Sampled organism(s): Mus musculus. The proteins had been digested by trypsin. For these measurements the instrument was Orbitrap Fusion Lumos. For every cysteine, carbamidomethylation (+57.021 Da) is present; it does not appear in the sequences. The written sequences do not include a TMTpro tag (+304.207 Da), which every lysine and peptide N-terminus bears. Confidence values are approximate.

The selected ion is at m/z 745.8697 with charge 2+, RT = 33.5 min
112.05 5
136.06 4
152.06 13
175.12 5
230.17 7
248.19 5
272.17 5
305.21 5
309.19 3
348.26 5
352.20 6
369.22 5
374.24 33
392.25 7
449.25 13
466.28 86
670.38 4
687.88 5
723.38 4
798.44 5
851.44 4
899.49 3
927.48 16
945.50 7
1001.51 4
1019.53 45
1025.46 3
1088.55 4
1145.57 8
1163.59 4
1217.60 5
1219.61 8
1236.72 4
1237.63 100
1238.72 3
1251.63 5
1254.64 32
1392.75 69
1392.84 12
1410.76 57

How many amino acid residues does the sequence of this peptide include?
Number of residues: 10.

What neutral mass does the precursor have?
Computed: 1489.725 Da. Method: (m/z − 1.00728) × 2.

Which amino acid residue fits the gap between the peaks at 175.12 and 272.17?
For a gap of 97.05, the match is proline (P), with residue mass 97.05.

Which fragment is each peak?
y4 (466.28), y9 (1019.53), b6-H3PO4 (927.48), y4-NH3 (449.25), y3-NH3 (352.20), y1 (175.12), y2 (272.17), y3 (369.22), intact tag (305.21), b5-H3PO4 (798.44), y6 (723.38), b4-H3PO4 (670.38), y9-H2O (1001.51), y7 (851.44), b6 (1025.46)

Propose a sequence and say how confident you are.
S[Phospho]PAQQEPPPR, probability 99%

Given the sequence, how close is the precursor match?
-0.2 ppm, based on a calculated m/z of 745.8698.